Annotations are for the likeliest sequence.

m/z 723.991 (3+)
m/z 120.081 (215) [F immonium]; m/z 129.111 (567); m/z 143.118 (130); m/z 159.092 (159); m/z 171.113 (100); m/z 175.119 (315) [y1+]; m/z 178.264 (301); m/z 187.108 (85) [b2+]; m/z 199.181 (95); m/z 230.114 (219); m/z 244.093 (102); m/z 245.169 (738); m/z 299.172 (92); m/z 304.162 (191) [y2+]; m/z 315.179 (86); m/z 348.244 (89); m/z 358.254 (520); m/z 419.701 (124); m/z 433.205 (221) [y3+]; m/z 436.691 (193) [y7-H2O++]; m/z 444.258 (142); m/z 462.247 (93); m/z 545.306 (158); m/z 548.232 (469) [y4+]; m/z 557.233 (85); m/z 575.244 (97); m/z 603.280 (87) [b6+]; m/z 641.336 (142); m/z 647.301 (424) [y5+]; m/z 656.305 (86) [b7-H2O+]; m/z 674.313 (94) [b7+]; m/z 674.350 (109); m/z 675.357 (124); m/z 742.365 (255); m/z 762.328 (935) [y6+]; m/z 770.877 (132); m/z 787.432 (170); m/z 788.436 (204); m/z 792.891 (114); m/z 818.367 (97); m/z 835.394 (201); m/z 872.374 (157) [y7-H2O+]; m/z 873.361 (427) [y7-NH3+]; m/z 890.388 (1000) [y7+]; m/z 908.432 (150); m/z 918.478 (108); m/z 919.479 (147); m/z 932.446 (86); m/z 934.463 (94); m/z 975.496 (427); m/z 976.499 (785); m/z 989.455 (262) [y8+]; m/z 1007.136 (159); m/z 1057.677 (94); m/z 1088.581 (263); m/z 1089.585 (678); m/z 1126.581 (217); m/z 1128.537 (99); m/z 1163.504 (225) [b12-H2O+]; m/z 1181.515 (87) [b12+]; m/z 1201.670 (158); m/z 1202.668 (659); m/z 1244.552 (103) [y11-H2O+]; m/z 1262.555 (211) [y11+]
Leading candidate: VSDGPFASFN[+0.9840]GTVQDVDEER (95%)
Mods: deamidation on N10; Cleavages seen: 12 of 19; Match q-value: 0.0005; Protein's organism: Rhizobium etli; Order not shown by the fragments: V1-S2, D3-F6, S8-F9, N10-T12

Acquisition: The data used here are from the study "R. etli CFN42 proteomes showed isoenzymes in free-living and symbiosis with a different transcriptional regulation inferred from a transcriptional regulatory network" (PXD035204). The sample analysed here came from Rhizobium etli CFN 42. Recorded for this sample: strain: CFN42; material: free-living cells; setting: free-living culture; time: 6 h growth; medium: minimal medium with ammonium chloride and succinate. The peptides result from digestion with trypsin. MS2 spectra: HCD, acquired on LTQ.